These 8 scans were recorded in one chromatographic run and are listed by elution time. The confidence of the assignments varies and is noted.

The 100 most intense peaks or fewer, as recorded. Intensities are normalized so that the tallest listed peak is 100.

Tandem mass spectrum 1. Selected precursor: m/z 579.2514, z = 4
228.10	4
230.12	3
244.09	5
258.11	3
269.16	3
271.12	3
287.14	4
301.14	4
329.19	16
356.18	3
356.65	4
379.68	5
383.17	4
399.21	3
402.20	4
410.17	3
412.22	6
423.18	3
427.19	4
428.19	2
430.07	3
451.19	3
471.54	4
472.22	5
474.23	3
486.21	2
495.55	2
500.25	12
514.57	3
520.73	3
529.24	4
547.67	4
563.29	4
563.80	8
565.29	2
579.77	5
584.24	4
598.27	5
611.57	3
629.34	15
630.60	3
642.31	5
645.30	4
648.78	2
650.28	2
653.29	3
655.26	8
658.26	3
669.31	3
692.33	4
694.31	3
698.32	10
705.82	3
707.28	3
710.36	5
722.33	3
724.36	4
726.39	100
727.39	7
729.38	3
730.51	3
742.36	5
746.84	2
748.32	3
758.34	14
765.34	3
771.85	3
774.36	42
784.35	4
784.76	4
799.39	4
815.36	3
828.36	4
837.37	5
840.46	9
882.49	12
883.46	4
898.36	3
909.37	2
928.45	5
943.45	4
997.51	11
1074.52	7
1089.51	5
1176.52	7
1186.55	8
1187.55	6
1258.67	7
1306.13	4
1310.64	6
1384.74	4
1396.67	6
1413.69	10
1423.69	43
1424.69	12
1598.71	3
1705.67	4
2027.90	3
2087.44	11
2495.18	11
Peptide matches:
1. GEDGKDGSP(+15.99)GEP(+15.99)GANGVP(+15.99)GNP(+15.99)GER - unlikely, 35%
Annotation:
| m/z | ion |
|---|---|
| 287.14 | y2-NH3 |
| 379.68 | y7 2+ |
| 474.23 | y4 |
| 584.24 | b6-H2O |
| 645.30 | y6 |
| 758.34 | y7 |
| 828.36 | y17 2+ |
| 898.36 | b10-H2O |

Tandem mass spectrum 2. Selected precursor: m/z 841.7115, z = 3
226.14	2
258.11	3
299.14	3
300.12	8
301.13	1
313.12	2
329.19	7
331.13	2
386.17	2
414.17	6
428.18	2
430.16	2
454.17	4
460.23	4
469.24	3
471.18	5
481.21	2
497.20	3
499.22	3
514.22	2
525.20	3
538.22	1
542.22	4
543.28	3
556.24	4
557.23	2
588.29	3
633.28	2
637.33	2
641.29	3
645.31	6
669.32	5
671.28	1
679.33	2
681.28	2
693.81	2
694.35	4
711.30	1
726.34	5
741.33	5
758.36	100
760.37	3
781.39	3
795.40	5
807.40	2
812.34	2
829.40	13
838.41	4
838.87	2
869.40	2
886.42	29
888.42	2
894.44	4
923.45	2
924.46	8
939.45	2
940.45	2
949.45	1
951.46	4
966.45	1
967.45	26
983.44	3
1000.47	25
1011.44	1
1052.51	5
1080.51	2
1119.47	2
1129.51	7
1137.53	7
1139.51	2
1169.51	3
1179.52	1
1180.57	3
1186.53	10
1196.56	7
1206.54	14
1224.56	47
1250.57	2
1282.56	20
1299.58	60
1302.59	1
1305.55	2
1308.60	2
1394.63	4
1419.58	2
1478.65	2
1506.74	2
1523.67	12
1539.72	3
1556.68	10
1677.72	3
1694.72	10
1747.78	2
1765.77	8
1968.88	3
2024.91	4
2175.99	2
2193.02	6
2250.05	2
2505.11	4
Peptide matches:
1. GDTGPAGPKGEP(+15.99)GSP(+15.99)GENGAP(+15.99)GQMGPR - probable, 90%
Species: Rattus norvegicus
Residues whose order the peaks leave open: G1-T3, P8-K9, G25-R27
Annotation:
| m/z | ion |
|---|---|
| 258.11 | int P(+15.99)GS |
| 299.14 | int P(+15.99)GQ |
| 300.12 | int GEP(+15.99) |
| 301.13 | int GEP(+15.99) isotope |
| 313.12 | b4-H2O |
| 329.19 | y3 |
| 331.13 | b4 |
| 414.17 | int P(+15.99)GEN |
| 428.18 | b5 |
| 460.23 | y4 |
| 471.18 | int P(+15.99)GENG |
| 481.21 | b6-H2O |
| 499.22 | b6 |
| 538.22 | b7-H2O |
| 556.24 | b7 |
| 588.29 | y5 |
| 641.29 | y13-H2O 2+ |
| 645.31 | y6 |
| 693.81 | y14 2+ |
| 741.33 | y7-NH3 |
| 758.36 | y7 |
| 781.39 | b9 |
| 829.40 | y8 |
| 838.41 | b10 |
| 838.87 | b19-H2O 2+ |
| 869.40 | y9-NH3 |
| 886.42 | y9 |
| 949.45 | b11-H2O |
| 967.45 | b11 |
| 983.44 | y10-NH3 |
| 1000.47 | y10 |
| 1052.51 | a12 |
| 1080.51 | b12 |
| 1129.51 | y11 |
| 1137.53 | b13 |
| 1169.51 | y12-NH3 |
| 1186.53 | y12 |
| 1196.56 | a14 |
| 1206.54 | b14-H2O |
| 1224.56 | b14 |
| 1282.56 | y13-NH3 |
| 1299.58 | y13 |
| 1394.63 | b16 |
| 1523.67 | b17 |
| 1556.68 | y16 |
| 1677.72 | b19-NH3 |
| 1694.72 | b19 |
| 1747.78 | b20-H2O |
| 1765.77 | b20 |
| 2024.91 | y21 |
| 2175.99 | y23-NH3 |
| 2193.02 | y23 |
| 2250.05 | y24 |

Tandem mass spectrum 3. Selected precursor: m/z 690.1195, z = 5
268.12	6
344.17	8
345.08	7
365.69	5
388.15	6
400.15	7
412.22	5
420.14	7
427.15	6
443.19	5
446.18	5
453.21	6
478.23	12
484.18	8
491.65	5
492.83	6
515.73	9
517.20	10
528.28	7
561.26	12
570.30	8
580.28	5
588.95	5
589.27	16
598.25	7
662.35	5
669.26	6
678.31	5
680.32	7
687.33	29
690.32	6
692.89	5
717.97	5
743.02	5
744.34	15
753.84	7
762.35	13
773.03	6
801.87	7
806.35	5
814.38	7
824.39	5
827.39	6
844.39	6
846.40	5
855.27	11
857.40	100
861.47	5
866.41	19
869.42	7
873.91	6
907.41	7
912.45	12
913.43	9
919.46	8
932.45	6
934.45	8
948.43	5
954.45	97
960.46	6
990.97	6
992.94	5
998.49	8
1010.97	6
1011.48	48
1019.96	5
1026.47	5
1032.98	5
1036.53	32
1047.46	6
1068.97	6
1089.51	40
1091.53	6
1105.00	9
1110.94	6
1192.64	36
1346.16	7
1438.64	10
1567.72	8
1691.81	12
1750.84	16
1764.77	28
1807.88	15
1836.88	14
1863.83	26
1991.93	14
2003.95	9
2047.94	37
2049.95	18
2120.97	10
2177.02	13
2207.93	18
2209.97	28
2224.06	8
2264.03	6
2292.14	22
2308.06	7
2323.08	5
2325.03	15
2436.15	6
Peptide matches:
1. GNSGEP(+15.99)GAP(+15.99)GNKGDTGAKGEP(+15.99)GPAGVQGPP(+15.99)GPAGEEGK - unlikely, 30%
Annotation:
| m/z | ion |
|---|---|
| 344.17 | y7 2+ |
| 388.15 | int NSGE |
| 561.26 | y12-H2O 2+ |
| 669.26 | b8-NH3 |
| 687.33 | y7 |
| 744.34 | y8 |
| 814.38 | b18 2+ |
| 857.40 | y9 |
| 907.41 | b20 2+ |
| 954.45 | y10 |
| 1011.48 | y11 |
| 1105.00 | b25 2+ |
| 2177.02 | y24 |
| 2308.06 | b26 |
| 2436.15 | b27 |

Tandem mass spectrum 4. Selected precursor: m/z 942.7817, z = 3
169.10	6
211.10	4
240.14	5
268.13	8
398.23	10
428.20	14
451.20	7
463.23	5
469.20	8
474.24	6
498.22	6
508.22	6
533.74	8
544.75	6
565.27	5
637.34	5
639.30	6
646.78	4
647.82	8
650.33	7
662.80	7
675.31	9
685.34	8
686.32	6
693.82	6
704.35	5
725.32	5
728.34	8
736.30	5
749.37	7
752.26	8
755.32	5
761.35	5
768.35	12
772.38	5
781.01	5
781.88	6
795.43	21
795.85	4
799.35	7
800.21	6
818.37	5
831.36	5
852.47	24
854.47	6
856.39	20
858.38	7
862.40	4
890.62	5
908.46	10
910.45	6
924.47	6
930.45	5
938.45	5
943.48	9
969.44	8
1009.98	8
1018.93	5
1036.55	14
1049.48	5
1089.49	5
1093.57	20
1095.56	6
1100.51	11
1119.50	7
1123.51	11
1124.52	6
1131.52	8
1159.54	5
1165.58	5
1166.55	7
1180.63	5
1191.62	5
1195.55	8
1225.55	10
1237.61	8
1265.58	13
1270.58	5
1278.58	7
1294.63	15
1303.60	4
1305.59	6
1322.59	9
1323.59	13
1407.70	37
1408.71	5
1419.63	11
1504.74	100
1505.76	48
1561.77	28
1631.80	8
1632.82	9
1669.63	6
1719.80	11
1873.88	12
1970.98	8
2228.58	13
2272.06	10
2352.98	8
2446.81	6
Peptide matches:
1. GAP(+15.99)GEKGEGGPP(+15.99)GAAGPP(+15.99)GGSGP(+15.99)AGPP(+15.99)GPQGVK - unlikely, 30%
Annotation:
| m/z | ion |
|---|---|
| 533.74 | b12 2+ |
| 639.30 | y15-NH3 2+ |
| 647.82 | y15 2+ |
| 704.35 | y16 2+ |
| 725.32 | b8-NH3 |
| 772.38 | y18-H2O 2+ |
| 795.43 | y8 |
| 799.35 | b9 |
| 852.47 | y9 |
| 856.39 | b10 |
| 858.38 | b21-H2O 2+ |
| 1036.55 | y11 |
| 1093.57 | y12 |
| 1123.51 | b13 |
| 1124.52 | b13 isotope |
| 1237.61 | y14 |
| 1265.58 | b15 |
| 1294.63 | y15 |
| 1305.59 | b16-NH3 |
| 1322.59 | b16 |
| 1323.59 | b16 isotope |
| 1407.70 | y16 |
| 1408.71 | y16 isotope |
| 1419.63 | b17 |
| 1504.74 | y17 |
| 1505.76 | y17 isotope |
| 1561.77 | y18 |
| 1632.82 | y19 |
| 1873.88 | y22 |
| 1970.98 | y23 |

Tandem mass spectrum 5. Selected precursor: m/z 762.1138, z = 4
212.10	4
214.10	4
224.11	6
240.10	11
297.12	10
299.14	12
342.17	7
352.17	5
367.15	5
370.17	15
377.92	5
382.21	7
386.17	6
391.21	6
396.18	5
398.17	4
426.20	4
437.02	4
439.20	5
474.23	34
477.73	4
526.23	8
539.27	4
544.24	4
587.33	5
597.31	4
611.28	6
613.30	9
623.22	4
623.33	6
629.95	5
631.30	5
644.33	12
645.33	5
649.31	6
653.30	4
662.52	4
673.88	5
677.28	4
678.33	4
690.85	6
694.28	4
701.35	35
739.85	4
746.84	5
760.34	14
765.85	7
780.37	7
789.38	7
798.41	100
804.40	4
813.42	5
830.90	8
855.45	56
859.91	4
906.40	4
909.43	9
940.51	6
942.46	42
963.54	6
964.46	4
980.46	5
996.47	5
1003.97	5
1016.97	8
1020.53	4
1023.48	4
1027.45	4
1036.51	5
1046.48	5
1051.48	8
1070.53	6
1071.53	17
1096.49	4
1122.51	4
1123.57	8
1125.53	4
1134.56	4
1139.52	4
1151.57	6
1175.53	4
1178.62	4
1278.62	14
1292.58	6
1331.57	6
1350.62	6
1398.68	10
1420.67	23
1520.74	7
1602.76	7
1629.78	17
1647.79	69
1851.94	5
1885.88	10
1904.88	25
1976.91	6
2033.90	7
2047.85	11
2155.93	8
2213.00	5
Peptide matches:
1. GPSGAPGPDGNKGEAGAVGAP(+15.99)GSAGASGPGGLP(+15.99)GER - possible, 40%
Annotation:
| m/z | ion |
|---|---|
| 212.10 | int GPG |
| 224.11 | b3-H2O |
| 342.17 | y7-H2O 2+ |
| 352.17 | b5-H2O |
| 370.17 | b5 |
| 474.23 | y4 |
| 611.28 | b14 2+ |
| 644.33 | y6 |
| 701.35 | y7 |
| 780.37 | b19-NH3 2+ |
| 798.41 | y8 |
| 804.40 | y19-H2O 2+ |
| 855.45 | y9 |
| 909.43 | b22 2+ |
| 942.46 | y10 |
| 964.46 | y34 3+ |
| 996.47 | y11-NH3 |
| 1016.97 | b25 2+ |
| 1070.53 | y12 |
| 1123.57 | y13-H2O |
| 1292.58 | b15 |
| 1331.57 | b16-H2O |
| 1398.68 | y16 |
| 1420.67 | b17 |
| 1629.78 | b20-H2O |
| 1647.79 | b20 |
| 1904.88 | b23 |

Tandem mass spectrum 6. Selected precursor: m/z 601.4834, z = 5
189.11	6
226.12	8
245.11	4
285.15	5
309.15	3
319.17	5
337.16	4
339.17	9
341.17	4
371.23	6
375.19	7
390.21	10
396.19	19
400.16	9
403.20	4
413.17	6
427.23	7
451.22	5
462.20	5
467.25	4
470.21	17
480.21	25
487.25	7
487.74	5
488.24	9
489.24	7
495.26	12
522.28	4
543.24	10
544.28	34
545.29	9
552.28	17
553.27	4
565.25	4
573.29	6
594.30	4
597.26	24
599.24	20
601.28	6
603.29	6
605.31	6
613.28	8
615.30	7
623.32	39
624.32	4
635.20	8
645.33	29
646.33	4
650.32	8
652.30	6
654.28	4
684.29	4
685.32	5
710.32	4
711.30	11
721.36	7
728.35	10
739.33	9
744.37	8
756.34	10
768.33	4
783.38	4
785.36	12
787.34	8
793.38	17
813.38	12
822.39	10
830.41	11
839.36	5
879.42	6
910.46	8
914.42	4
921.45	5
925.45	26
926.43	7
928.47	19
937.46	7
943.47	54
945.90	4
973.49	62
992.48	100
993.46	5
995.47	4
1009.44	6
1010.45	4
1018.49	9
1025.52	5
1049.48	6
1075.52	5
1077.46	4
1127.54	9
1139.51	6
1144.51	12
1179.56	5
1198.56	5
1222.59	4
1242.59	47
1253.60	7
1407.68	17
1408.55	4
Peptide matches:
1. GPP(+15.99)GAVGAP(+15.99)GPQGFQGPAGEP(+15.99)GEP(+15.99)GQTGPAGSR - likely, 70%
Annotation:
| m/z | ion |
|---|---|
| 226.12 | int GPA |
| 319.17 | y3 |
| 339.17 | int PP(+15.99)GA |
| 390.21 | y4 |
| 396.19 | b5 |
| 413.17 | int P(+15.99)GEP(+15.99) |
| 487.25 | y5 |
| 495.26 | b6 |
| 544.28 | y6 |
| 545.29 | y6 isotope |
| 552.28 | b7 |
| 565.25 | y12 2+ |
| 605.31 | b8-H2O |
| 613.28 | y13-NH3 2+ |
| 623.32 | b8 |
| 624.32 | b8 isotope |
| 645.33 | y7 |
| 646.33 | y7 isotope |
| 793.38 | b10 |
| 813.38 | y9-NH3 |
| 830.41 | y9 |
| 925.45 | y10-H2O |
| 926.43 | y10-NH3 |
| 943.47 | y10 |
| 993.46 | y21 2+ |
| 1018.49 | b12 |
| 1075.52 | b13 |
| 1222.59 | b14 |
| 1242.59 | y13 |
| 1407.68 | b16 |

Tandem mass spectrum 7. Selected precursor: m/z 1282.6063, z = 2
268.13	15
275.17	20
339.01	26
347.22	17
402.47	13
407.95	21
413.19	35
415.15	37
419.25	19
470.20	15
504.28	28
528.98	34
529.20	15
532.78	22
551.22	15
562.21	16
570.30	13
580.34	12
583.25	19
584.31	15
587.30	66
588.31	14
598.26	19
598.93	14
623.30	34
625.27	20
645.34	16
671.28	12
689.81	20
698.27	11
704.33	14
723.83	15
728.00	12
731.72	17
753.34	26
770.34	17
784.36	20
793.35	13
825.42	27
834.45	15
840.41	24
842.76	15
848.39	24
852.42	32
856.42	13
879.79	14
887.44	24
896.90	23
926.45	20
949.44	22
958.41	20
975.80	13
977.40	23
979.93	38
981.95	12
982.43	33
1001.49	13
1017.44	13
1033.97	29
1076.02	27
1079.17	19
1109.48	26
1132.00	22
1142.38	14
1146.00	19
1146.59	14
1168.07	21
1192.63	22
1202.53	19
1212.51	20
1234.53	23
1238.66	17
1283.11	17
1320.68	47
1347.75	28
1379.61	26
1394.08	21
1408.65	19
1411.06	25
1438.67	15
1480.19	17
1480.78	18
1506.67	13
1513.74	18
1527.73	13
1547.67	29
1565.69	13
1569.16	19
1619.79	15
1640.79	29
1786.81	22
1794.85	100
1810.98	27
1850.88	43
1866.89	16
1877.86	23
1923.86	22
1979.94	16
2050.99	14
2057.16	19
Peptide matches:
1. GNDGAVGAAGPP(+15.99)GP(+15.99)TGPTGPP(+15.99)GFP(+15.99)GAAGAK - unlikely, 20%
2. GNDGAVGAAGPP(+15.99)GPTGP(+15.99)TGPP(+15.99)GFP(+15.99)GAAGAK - unlikely, 15%
Positional isomers that this scan does not fully resolve.
Annotation (first sequence):
| m/z | ion |
|---|---|
| 275.17 | y3 |
| 415.15 | b5 |
| 587.30 | y7 |
| 588.31 | y7 isotope |
| 770.34 | b10 |
| 784.36 | y18-NH3 2+ |
| 840.41 | y19-H2O 2+ |
| 926.45 | y21 2+ |
| 1001.49 | y11 |
| 1234.53 | b15-NH3 |
| 1506.67 | b18 |
| 1527.73 | y17 |
| 1794.85 | y20 |
| 2050.99 | y24 |

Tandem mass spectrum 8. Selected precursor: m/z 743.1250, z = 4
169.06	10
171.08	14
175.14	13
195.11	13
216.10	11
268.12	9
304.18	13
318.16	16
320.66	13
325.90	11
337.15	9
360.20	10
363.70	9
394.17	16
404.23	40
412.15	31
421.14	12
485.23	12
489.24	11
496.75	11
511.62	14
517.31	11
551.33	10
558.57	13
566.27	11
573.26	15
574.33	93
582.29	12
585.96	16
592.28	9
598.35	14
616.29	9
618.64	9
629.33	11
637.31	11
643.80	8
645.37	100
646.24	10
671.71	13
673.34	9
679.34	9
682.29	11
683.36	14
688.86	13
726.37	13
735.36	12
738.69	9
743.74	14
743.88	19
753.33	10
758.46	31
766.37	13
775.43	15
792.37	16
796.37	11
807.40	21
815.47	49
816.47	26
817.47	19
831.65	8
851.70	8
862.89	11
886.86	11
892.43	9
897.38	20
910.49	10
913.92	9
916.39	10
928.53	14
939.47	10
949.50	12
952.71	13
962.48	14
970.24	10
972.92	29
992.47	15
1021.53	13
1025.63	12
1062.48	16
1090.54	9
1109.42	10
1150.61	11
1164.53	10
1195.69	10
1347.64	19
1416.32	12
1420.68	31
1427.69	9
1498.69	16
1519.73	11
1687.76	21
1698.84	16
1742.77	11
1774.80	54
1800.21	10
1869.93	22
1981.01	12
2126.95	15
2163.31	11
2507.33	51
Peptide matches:
1. GDAGQP(+15.99)GEKGPPGAQGPP(+15.99)GSP(+15.99)GPLGIAGLTGAR - unlikely, 20%
2. GDAGQPGEKGPP(+15.99)GAQGPP(+15.99)GSP(+15.99)GPLGIAGLTGAR - unlikely, 15%
Positional isomers that this scan does not fully resolve.
Annotation (first sequence):
| m/z | ion |
|---|---|
| 216.10 | a3 |
| 404.23 | y4 |
| 412.15 | b5-NH3 |
| 517.31 | y5 |
| 574.33 | y6 |
| 582.29 | int P(+15.99)GEKGP |
| 598.35 | y13 2+ |
| 645.37 | y7 |
| 758.46 | y8 |
| 775.43 | y17 2+ |
| 815.47 | y9 |
| 1025.63 | y11 |
| 1164.53 | b13 |
| 1195.69 | y13 |
| 1420.68 | b16 |
| 1687.76 | b19 |
| 1774.80 | b20 |

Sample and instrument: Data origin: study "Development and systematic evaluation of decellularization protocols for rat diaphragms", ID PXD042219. Organism: Rattus norvegicus. The study compares decellularization protocols for rat diaphragms using 1% or 0.1% sodium dodecyl sulfate or 4% sodium deoxycholate, applied by orbital shaking or retrograde perfusion through the vena cava. Decellularized matrices were assessed by DNA quantification, biomechanics, histology, electron microscopy and proteomics. About 5 mg decellularized diaphragm tissue was homogenized and lyophilized, then digested by filter-aided sample preparation (FASP). Nano-LC (UltiMate 3000) coupled to an ESI-QTOF Impact II mass spectrometer. Proteolysis: trypsin. Instrument used: impact II.